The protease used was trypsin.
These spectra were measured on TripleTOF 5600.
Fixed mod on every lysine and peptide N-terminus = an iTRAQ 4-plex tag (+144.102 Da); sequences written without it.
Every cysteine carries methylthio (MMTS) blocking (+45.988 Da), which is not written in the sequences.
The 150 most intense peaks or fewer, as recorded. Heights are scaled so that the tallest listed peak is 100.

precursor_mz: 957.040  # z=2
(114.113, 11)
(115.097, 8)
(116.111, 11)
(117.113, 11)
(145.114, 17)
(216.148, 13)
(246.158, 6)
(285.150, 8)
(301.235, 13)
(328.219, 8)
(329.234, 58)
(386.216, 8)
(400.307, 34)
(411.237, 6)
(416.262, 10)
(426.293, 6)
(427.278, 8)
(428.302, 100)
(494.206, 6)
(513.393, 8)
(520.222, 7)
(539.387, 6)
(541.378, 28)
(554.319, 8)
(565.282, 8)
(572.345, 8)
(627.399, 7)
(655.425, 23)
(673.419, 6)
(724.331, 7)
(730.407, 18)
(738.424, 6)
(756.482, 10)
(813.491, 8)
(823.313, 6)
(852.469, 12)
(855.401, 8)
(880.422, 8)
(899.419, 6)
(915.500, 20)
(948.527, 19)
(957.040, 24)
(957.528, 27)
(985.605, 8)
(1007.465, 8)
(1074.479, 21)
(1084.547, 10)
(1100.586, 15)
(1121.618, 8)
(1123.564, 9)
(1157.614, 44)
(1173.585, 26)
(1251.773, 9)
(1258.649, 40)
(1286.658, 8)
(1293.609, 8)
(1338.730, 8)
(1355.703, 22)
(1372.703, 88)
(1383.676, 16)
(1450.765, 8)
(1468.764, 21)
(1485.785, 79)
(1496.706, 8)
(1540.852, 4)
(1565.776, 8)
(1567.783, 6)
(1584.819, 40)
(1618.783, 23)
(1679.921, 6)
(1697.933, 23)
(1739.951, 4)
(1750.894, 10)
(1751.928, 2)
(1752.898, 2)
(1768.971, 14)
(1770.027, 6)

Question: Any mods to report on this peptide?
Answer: Nope.

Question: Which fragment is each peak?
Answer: 416.262 [y4], 572.345 [y6 +GV], 730.407 [y8 +GT], 915.500 [y10 +NA], 1100.586 [y12 +NA], 1157.614 [y13 +G], 1258.649 [y14 +T], 1372.703 [y15 +N], 1485.785 [y16 +I], 1584.819 [y17 +V], 1697.933 [y18 +L], 216.148 [b1 +A], 329.234 [b2 +L], 428.302 [b3 +V], 541.378 [b4 +I], 655.425 [b5 +N], 756.482 [b6 +T], 813.491 [b7 +G], 1468.764 [y16-NH3], 1679.921 [y18-H2O], 301.235 [a2], 400.307 [a3], 513.393 [a4], 948.527 [parent-NH3++], 957.040 [parent++], 114.113 [reporter], 116.111 [reporter], 117.113 [reporter]

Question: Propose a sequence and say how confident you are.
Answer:
1. ALVINTGNANAGTGVAGLR	0.99

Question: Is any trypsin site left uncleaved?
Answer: No.

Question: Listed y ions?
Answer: y4, y6, y8, y10, y12, y13, y14, y15, y16, y17 and y18.

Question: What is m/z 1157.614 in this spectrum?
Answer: The peak at m/z 1157.614 is assigned to y13, which represents the last 13 residues (GNANAGTGVAGLR), charge 1+.

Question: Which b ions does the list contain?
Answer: b1, b2, b3, b4, b5, b6 and b7.